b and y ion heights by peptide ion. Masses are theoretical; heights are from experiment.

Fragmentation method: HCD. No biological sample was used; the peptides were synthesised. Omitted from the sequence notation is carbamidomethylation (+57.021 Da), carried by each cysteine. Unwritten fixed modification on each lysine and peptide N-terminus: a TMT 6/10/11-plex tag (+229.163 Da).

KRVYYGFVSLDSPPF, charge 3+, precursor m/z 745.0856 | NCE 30
166.086 1 y1
263.139 34 y2
360.192 100 y3
447.224 5 y4
584.866 1 b5²⁺
613.377 3 b6²⁺
686.911 8 b7²⁺
736.445 16 b8²⁺
779.961 22 b9²⁺
836.503 9 b10²⁺
894.016 74 b11²⁺
937.532 65 b12²⁺
986.059 1 b13²⁺

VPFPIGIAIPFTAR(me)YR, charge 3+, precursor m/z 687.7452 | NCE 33
175.119 6 y1
329.239 55 b1
338.182 1 y2
462.756 24 y7²⁺
519.298 5 y8²⁺
554.817 4 y9²⁺
573.360 16 b3
611.359 2 y10²⁺
639.870 4 y11²⁺
680.384 2 y5
696.411 3 y12²⁺
744.938 17 y13²⁺
783.497 5 b5
818.472 3 y14²⁺
827.452 2 y6
840.518 25 b6
862.527 2 b14²⁺
866.998 100 y15²⁺
924.505 31 y7
944.058 3 b15²⁺
1024.639 13 b8
1037.589 2 y8
1108.626 3 y9
1137.723 5 b9
1278.732 1 y11

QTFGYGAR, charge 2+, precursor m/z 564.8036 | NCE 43
175.119 100 y1
246.156 6 y2
303.178 10 y3
358.229 46 b1
459.276 27 b2
466.241 5 y4
523.262 10 y5
606.345 12 b3
663.366 40 b4
670.331 10 y6
771.378 15 y7
826.430 8 b5
883.451 16 b6

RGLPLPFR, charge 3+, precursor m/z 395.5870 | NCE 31
175.119 51 y1
193.639 11 b1²⁺
210.124 11 y3²⁺
222.150 23 b2²⁺
278.692 22 b3²⁺
315.192 5 y5²⁺
322.187 7 y2
327.218 35 b4²⁺
383.760 79 b5²⁺
386.271 2 b1
419.240 100 y3
432.287 23 b6²⁺
443.293 2 b2
505.821 13 b7²⁺
532.324 13 y4
556.377 7 b3
629.377 33 y5
653.430 2 b4
742.461 4 y6
766.514 12 b5
799.482 5 y7

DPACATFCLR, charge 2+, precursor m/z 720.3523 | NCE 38
175.119 30 y1
288.203 6 y2
345.197 100 b1
442.250 3 b2
448.234 3 y3
513.287 9 b3
548.257 2 y9²⁺
595.302 4 y4
673.318 10 b4
696.350 4 y5
744.355 11 b5
767.387 6 y6
845.402 12 b6
927.418 6 y7
992.471 5 b7
998.455 5 y8
1095.507 77 y9
1152.502 2 b8

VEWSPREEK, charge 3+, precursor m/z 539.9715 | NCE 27
329.239 9 b1
376.276 9 y1
444.261 9 y5²⁺
458.281 27 b2
492.777 5 b6²⁺
505.318 9 y2
580.817 32 y7²⁺
621.819 5 b8²⁺
634.361 14 y3
644.361 14 b3
645.338 18 y8²⁺
731.393 100 b4

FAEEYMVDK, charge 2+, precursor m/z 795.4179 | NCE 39
376.276 100 y1
377.239 34 b1
448.276 23 b2
491.303 26 y2
577.318 31 b3
590.371 21 y3
706.361 43 b4
721.412 16 y4
869.424 31 b5
884.475 15 y5
1000.465 21 b6
1013.518 6 y6
1099.533 8 b7
1142.560 4 y7
1213.597 11 y8
1214.560 21 b8

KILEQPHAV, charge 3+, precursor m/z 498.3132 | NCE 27
118.086 2 y1
189.123 12 y2
294.218 2 b1²⁺
326.182 3 y3
350.760 3 b2²⁺
407.302 5 b3²⁺
423.235 8 y4
471.823 22 b4²⁺
535.852 100 b5²⁺
584.379 8 b6²⁺
652.908 20 b7²⁺

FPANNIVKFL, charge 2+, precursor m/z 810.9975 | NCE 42
377.239 100 b1
474.291 8 b2
545.328 10 b3
636.428 35 y3
659.371 12 b4
671.916 6 b8²⁺
735.497 26 y4
745.450 7 b9²⁺
773.414 28 b5
848.581 7 y5
886.498 14 b6
962.624 5 y6
985.567 7 b7
1076.667 4 y7
1147.704 2 y8
1244.756 13 y9

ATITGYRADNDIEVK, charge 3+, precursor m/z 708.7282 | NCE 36
301.207 33 b1
376.276 75 y1
402.255 24 b2
475.344 51 y2
496.790 18 b7²⁺
515.339 20 b3
532.309 2 b8²⁺
589.822 88 b9²⁺
604.387 37 y3
616.387 14 b4
644.857 2 y9²⁺
646.843 6 b10²⁺
673.408 20 b5
704.357 100 b11²⁺
717.471 59 y4
726.388 2 y10²⁺
754.899 4 y11²⁺
760.899 6 b12²⁺
805.423 8 y12²⁺
825.420 22 b13²⁺
832.498 6 y5
836.472 8 b6
861.965 6 y13²⁺
874.954 8 b14²⁺
912.489 12 y14²⁺
946.541 18 y6
1061.568 2 y7
1132.605 4 y8